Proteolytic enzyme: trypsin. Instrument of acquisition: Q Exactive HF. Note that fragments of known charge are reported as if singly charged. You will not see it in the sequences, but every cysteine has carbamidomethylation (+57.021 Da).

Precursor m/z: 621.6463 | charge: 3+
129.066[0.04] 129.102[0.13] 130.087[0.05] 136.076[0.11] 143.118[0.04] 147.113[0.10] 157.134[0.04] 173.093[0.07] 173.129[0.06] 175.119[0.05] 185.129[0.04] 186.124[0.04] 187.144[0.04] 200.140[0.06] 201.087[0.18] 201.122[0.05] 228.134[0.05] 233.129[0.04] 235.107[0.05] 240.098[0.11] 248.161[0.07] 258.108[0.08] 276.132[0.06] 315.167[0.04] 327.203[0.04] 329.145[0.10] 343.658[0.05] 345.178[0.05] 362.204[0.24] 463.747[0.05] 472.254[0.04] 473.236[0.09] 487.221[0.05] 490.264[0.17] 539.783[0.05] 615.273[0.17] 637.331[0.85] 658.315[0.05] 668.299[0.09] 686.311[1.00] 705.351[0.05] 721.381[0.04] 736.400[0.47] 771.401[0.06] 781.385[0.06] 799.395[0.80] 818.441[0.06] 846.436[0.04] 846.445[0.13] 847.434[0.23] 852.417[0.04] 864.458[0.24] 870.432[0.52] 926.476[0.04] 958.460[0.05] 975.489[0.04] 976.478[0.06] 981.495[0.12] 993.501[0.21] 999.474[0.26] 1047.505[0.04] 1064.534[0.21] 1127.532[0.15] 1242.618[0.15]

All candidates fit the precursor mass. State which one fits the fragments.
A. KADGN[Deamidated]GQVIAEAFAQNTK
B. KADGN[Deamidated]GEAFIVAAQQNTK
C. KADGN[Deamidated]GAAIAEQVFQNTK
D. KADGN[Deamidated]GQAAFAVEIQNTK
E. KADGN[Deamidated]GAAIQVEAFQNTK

C
Totals of matched b and y ions: 7 for A, 8 for B, 18 for C, 7 for D and 13 for E.

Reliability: 0.95
Assignments:
ion	m/z
y1 +K	147.113
y2 +T	248.161
y3 +N	362.204
y4 +Q	490.264
y5 +F	637.331
y6 +V	736.400
y7 +Q	864.458
y8 +E	993.501
y9 +A	1064.534
b2 +KA	200.140
b3 +D	315.167
b7	615.273
b8 +A	686.311
b8^2	343.658
b9 +I	799.395
b10 +A	870.432
b11 +E	999.474
b12 +Q	1127.532
y1-18	129.102
y1-17	130.087
y3-17	345.178
y3-17^2	173.093
y4-18	472.254
y4-17	473.236
y7-18	846.445
y7-17	847.434
y8-18	975.489
y8-17	976.478
y9-17	1047.505
b5-18^2	235.107
b8-18	668.299
b9-18	781.385
b10-18	852.417
a8	658.315
a9	771.401
GA internal	129.066
AI-28 internal	157.134
AI internal	185.129
AE internal	201.087
QV internal	228.134
EQ-18 internal	240.098
EQ internal	258.108
FQ internal	276.132
AAIA internal	327.203
AEQ internal	329.145